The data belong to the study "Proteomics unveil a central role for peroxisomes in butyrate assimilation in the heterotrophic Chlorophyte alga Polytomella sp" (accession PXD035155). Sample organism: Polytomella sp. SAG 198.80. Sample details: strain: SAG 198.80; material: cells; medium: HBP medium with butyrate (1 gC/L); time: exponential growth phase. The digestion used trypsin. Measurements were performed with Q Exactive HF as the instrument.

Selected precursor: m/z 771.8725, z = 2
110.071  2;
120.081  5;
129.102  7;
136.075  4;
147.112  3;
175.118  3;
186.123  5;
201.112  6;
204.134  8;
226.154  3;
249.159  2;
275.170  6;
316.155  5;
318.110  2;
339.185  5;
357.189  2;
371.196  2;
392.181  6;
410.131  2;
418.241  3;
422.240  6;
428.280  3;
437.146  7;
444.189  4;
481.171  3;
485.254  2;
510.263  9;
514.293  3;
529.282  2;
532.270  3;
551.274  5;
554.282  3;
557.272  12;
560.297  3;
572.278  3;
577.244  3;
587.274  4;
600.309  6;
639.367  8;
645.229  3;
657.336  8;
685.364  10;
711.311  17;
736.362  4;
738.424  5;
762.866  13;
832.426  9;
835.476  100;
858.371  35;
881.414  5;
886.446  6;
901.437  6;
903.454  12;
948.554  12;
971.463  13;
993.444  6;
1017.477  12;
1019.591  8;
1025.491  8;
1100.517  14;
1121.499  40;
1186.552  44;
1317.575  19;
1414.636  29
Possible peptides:
  KPMSQIFC(+57.02)EFAGK [99%]
Mods: carbamidomethylation on C8 | Explained intensity: 52% | Observed mass: 1541.730 Da | Residues whose order the peaks leave open: S4-Q5
Labelled peaks:
120.081: immonium F
129.102: y1-H2O
147.112: y1
186.123: y2-H2O
204.134: y2
226.154: b2
275.170: y3
339.185: b3-H2O
357.189: b3
422.240: y4
437.146: int FC(+57.02)E
444.189: int PMSQ
551.274: y5
554.282: b5-H2O
557.272: int PMSQI
572.278: b5
685.364: b6
711.311: y6
762.866: precursor-H2O^2
832.426: b7
858.371: y7
971.463: y8
1121.499: b9
1186.552: y10
1317.575: y11
1414.636: y12